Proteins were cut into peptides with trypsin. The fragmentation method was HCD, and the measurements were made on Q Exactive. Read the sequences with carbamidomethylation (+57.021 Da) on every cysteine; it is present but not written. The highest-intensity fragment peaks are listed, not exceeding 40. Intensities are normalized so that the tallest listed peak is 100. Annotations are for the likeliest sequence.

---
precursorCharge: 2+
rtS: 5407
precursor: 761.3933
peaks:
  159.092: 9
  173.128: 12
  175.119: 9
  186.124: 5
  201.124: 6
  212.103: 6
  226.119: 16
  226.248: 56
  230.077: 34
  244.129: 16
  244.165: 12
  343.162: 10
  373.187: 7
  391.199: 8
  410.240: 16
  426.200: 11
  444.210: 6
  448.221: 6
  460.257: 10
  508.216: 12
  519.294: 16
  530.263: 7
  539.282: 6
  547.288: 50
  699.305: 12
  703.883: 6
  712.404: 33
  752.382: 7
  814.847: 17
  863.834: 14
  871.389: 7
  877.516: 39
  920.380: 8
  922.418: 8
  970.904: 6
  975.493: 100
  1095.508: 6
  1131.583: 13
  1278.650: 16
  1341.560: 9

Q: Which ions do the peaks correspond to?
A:
244.165 → y2 +PK
508.216 → y4 +PS(+79.97)
975.493 → y9
1131.583 → y11 +GV
1278.650 → y12 +F
703.883 → y13++ +K
244.129 → b2 +DK
391.199 → b3 +F
448.221 → b4 +G
547.288 → b5 +V
410.240 → y4-H3PO4
877.516 → y9-H3PO4
226.119 → b2-H2O
373.187 → b3-H2O
530.263 → b5-NH3
519.294 → a5
712.404 → precursor-H3PO4++
752.382 → precursor-H2O++
173.128 → internal SL-CO
201.124 → internal SL

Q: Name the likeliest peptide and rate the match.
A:
  DKFGVPAVSLPS(+79.97)PK (prob. 98%)

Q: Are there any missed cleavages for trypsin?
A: n = 1; after K2.

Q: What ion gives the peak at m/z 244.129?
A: The ion b2 accounts for m/z 244.129: the first 2 residues (DK), charge 1+.